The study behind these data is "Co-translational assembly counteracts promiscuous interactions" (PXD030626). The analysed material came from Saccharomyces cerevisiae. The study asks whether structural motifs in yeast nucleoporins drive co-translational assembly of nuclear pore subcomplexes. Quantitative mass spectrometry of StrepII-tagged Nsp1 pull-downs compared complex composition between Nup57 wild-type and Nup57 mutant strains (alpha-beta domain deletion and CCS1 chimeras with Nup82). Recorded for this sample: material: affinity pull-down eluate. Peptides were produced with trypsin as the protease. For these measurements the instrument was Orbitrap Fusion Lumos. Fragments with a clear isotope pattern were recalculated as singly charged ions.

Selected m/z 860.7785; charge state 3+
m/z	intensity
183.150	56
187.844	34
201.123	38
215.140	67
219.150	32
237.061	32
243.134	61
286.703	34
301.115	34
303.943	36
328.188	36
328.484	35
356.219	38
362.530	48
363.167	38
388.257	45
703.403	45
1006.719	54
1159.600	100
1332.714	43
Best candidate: ELLFTNFISDQINNDIDSLAGLK [0.60]
Fragment matches:
y4	388.257
y7	703.403
y11	1159.600
b2	243.134
b3	356.219
a2	215.140
internal FTN	363.167